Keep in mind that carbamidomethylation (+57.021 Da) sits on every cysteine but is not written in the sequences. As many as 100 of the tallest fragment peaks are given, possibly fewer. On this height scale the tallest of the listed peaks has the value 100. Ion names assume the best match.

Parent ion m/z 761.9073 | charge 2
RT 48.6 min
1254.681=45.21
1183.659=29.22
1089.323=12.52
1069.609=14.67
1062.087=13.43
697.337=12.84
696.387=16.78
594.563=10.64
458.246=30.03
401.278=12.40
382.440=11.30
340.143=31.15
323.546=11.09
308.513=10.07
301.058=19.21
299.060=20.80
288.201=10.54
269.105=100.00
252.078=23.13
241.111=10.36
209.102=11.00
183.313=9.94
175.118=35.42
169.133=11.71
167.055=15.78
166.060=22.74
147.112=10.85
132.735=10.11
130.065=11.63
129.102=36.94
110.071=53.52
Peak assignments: 269.105 -> b2+, 110.071 -> imm H, 175.118 -> y1+, 340.143 -> b3+, 696.387 -> y12++, 209.102 -> int HA, 288.201 -> y2+, 241.111 -> a2+
Peptide: MHANEQLNAIIIR (highly likely, 90%)
Mods: none; Molecular formula: C65H111N21O19S; Intensity explained: 40%; Protein match: Putative General secretion pathway protein D (NITMOv2_3369, A0A0K2GFN2); Location: 300-312; Taxon: Nitrospira moscoviensis; Stretches of unproven order: N4-I11

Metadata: The sample under study is from Nitrospira moscoviensis. Conditions of this sample: run type: fraction series; strain: M-1; genome: NZ_CP011801.1; material: cells; medium: NOB mineral salts medium with nitrite; setting: membrane bioreactor, steady state; extract: soluble protein fraction, high pH reversed-phase fractionated; fraction: high pH fraction 6. The peptides come from proteins digested with trypsin. Instrument = Q Exactive.